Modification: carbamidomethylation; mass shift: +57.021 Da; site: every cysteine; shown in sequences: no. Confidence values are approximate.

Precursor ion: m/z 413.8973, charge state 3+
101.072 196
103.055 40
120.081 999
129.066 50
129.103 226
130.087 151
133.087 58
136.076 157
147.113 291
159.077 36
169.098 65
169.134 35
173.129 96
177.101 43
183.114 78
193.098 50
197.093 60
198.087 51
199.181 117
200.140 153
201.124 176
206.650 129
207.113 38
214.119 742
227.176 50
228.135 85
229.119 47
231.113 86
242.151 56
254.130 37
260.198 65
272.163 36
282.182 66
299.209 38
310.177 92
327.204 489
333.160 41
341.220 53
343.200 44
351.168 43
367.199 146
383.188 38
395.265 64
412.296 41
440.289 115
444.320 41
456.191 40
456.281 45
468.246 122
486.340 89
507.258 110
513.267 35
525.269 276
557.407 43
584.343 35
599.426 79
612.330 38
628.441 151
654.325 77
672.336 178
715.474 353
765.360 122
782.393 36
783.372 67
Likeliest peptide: VNIIQFGTGYK
Estimated probability: 99%
Modifications: none; Chemical formula: C58H90N14O16; Theoretical neutral mass: 1238.6659 Da; Cleavages seen: 9 of 10; Precursor neutral mass: 1238.670 Da; Order not fixed by the main ion series: V1-N2
Peak annotations: [(147.113, "y1"), (310.177, "y2"), (367.199, "y3"), (468.246, "y4"), (525.269, "y5"), (672.336, "y6"), (214.119, "b2"), (327.204, "b3"), (440.289, "b4"), (129.103, "y1-H2O"), (130.087, "y1-NH3"), (507.258, "y5-H2O"), (254.130, "y5-H2O(2+)"), (654.325, "y6-H2O"), (782.393, "y7-H2O"), (783.372, "y7-NH3"), (197.093, "b2-NH3"), (299.209, "a3"), (412.296, "a4"), (159.077, "internal-GT"), (199.181, "internal-II-CO"), (200.140, "internal-NI-CO"), (227.176, "internal-II"), (228.135, "internal-NI"), (242.151, "internal-IQ"), (333.160, "internal-QFG"), (341.220, "internal-NII"), (101.072, "immonium Q"), (120.081, "immonium F"), (136.076, "immonium Y")]

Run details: The sample was prepared from Homo sapiens. Sample conditions: material: colorectal tissue, microdissected cells (FFPE); clinical group: cancer. The digesting enzyme was trypsin. MS/MS fragmentation: HCD.